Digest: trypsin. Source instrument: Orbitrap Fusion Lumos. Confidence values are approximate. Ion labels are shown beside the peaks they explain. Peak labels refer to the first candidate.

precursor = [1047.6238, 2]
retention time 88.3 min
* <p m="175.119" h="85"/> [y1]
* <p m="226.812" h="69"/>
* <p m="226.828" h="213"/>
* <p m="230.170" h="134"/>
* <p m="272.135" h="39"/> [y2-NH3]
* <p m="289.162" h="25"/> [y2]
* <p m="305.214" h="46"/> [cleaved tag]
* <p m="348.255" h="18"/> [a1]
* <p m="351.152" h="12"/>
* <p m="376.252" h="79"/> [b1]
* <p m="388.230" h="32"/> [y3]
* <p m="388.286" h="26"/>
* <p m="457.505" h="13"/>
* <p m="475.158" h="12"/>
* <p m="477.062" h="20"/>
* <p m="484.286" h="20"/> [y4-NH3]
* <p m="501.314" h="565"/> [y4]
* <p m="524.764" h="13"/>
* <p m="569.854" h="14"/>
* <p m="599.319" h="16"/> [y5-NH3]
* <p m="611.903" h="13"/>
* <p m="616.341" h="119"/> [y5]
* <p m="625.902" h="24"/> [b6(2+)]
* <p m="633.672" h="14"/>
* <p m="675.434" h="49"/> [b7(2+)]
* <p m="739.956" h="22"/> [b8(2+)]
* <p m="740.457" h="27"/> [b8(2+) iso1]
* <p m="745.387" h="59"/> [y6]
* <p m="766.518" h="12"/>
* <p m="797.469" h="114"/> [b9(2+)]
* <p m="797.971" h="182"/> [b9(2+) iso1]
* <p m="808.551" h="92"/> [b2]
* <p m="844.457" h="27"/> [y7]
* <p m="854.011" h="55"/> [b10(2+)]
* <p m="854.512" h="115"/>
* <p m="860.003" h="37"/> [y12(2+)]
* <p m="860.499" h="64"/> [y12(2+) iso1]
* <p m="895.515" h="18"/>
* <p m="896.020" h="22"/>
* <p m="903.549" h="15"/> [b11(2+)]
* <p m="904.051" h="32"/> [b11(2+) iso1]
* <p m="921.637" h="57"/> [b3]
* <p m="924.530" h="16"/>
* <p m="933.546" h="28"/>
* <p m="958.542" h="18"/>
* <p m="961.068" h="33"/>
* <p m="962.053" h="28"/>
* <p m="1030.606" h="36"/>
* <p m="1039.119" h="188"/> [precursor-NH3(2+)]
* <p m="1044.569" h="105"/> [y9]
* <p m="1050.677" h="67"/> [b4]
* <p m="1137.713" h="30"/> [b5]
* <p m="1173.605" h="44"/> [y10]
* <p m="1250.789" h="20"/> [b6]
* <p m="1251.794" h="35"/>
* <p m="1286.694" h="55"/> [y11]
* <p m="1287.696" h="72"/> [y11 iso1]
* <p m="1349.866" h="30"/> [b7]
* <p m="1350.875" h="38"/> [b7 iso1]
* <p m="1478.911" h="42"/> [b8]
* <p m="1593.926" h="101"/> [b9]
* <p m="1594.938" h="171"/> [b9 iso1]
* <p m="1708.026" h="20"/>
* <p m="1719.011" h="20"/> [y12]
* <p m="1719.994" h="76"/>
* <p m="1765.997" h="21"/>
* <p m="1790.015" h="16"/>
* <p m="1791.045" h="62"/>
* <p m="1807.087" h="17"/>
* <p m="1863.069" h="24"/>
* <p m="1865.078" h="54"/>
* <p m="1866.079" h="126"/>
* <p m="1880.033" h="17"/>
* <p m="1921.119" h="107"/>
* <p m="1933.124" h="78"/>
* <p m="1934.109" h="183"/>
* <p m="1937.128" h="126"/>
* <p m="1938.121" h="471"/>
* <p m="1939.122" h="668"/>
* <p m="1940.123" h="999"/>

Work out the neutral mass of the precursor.
The expression (m/z − 1.00728) × 2 evaluates to 2093.233 Da.

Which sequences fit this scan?
(+304.21)-AK(+304.21)LESLVEDLVNR (prob. 0.99)

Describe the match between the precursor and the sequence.
The calculated m/z comes out at 1047.6244, for an error of -0.5 ppm.

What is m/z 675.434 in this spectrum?
The m/z 675.434 peak is b7(2+), meaning the first 7 residues (AKLESLV), charge 2+.

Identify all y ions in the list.
y1, y2, y3, y4, y5, y6, y7, y9, y10, y11 and y12.